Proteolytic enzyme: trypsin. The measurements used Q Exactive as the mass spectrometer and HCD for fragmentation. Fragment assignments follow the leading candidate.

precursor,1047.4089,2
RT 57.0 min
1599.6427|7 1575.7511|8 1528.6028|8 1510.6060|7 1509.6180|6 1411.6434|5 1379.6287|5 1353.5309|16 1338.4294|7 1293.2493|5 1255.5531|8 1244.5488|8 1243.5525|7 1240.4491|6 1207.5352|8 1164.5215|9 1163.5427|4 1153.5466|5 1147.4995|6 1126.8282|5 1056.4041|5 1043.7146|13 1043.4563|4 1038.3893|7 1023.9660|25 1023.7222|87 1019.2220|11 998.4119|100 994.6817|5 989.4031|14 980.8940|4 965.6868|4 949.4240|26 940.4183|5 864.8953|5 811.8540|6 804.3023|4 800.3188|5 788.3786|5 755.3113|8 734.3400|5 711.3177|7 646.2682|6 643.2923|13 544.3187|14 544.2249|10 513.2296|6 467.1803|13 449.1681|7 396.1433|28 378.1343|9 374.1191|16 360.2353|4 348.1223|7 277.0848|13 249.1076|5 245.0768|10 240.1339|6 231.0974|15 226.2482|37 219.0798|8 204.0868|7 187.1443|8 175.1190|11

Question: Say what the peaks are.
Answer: 175.12 y1, 360.24 y3, 544.32 y5, 711.32 y6, 1056.40 y9, 1338.43 y11, 804.30 y14(2+), 245.08 b2, 374.12 b3, 544.22 b5, 643.29 b6, 1240.45 y11-H3PO4, 1353.53 y12-H3PO4, 1509.62 y14-H3PO4, 755.31 y14-H3PO4(2+), 811.85 y15-H3PO4(2+), 940.42 b9-H3PO4, 998.41 precursor-H3PO4(2+)

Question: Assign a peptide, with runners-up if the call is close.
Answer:
#1 DEELGVIS(ph)DDDDS(ph)PSGKR (90%)